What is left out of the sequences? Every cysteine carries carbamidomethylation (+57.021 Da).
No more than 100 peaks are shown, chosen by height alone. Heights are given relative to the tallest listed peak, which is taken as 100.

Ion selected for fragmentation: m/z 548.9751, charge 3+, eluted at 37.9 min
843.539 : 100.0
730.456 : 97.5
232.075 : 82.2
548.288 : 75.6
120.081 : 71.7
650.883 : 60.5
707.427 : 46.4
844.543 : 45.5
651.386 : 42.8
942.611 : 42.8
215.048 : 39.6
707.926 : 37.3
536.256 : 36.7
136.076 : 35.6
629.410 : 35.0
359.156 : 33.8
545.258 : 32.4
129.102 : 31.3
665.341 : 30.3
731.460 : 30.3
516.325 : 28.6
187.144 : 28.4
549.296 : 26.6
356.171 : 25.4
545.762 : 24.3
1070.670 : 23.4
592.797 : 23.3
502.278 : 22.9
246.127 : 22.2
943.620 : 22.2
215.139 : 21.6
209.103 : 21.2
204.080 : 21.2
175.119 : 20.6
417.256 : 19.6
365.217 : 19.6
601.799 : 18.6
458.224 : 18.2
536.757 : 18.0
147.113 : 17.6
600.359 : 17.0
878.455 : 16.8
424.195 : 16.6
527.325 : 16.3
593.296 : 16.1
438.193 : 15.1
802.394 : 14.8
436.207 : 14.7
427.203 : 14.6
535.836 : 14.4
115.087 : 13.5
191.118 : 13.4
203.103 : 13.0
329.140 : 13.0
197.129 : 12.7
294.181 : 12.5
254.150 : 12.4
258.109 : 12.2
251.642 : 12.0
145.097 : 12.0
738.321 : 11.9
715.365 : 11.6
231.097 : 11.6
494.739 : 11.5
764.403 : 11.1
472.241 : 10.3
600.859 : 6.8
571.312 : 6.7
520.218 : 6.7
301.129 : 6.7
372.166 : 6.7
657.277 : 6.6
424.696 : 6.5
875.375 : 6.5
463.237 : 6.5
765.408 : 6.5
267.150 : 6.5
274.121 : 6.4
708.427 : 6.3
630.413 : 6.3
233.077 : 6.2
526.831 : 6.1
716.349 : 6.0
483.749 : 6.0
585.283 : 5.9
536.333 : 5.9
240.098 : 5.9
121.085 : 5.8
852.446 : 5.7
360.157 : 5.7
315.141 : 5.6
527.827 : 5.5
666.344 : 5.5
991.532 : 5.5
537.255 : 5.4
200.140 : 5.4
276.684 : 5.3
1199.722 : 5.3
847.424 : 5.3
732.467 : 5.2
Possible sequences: {"ACITEQVLTLVNKR": "secure, 99%"}
Mods: only the fixed ones
Molecular formula: C70H125N21O22S
Calculated monoisotopic mass: 1643.9029 Da
Intensity explained: 46%
Backbone bonds with an ion: 11 of 13
Source protein: Dolichyl-diphosphooligosaccharide--protein glycosyltransferase subunit 1 (RPN1, P04843)
Residues: 476-489
Matched peaks: {"843.54": "y7", "730.46": "y6", "232.08": "b2", "650.88": "y11++", "707.43": "y12++", "844.54": "y7 isotope", "651.39": "y11++ isotope", "942.61": "y8", "707.93": "y12++ isotope", "629.41": "y5", "359.16": "int. TEQ", "731.46": "y6 isotope", "516.33": "y4", "1070.67": "y9", "943.62": "y8 isotope", "204.08": "a2", "175.12": "y1", "417.26": "y3", "458.22": "int. TEQV", "600.36": "y10++", "527.33": "y9-NH3++", "535.84": "y9++", "472.24": "int. ITEQ", "600.86": "y10++ isotope", "708.43": "y12++ 2nd isotope", "630.41": "y5 isotope", "233.08": "b2 isotope", "526.83": "y9-H2O++", "360.16": "int. TEQ isotope", "527.83": "y9-NH3++ isotope", "732.47": "y6 2nd isotope"}

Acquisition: Sample: Homo sapiens. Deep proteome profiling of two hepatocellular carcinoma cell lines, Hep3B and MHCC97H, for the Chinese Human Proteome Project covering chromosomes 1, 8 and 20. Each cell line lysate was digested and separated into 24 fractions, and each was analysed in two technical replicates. Sample details: run type: fraction series; strain: MHCC97H; material: cells; health: hepatocellular carcinoma; method: Q Exactive, data-dependent LC-MS/MS; fraction: fraction 17. Precursors were fragmented using HCD.